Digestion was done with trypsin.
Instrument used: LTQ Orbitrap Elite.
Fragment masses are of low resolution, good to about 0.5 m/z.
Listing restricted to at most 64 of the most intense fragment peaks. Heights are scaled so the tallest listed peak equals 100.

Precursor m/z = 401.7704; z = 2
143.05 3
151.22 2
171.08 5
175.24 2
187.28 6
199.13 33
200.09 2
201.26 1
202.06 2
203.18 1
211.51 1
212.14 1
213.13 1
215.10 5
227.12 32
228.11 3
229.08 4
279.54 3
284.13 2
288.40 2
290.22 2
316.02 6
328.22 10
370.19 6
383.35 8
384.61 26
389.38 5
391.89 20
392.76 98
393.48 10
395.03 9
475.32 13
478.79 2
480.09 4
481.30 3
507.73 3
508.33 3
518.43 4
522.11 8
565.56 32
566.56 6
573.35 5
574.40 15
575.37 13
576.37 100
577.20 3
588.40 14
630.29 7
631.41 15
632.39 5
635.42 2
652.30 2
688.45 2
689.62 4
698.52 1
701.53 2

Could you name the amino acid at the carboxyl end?
K, lysine.

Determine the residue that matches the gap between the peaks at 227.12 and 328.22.
Observed difference: 101.10. Matching residue: threonine (T). Residue mass: 101.05.

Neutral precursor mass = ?
Subtract 1.00728 from the m/z and multiply the result by 2: 801.526 Da.

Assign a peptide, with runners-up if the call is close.
IITPLNK[+4.0251], 90%

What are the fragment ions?
151.22 -> y1+ | 475.32 -> y4+ | 576.37 -> y5+ | 227.12 -> b2+ | 328.22 -> b3+ | 652.30 -> b6+ | 199.13 -> a2+ | 392.76 -> precursor-H2O++ | 577.20 -> y5+ M+1

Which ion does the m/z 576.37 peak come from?
The peak at m/z 576.37 is y5+: the last 5 residues (TPLNK), charge 1+.

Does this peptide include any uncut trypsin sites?
None.

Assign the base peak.
The peak at m/z 576.37 belongs to y5+, i.e. the last 5 residues (TPLNK), charge 1+.

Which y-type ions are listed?
y1, y4 and y5.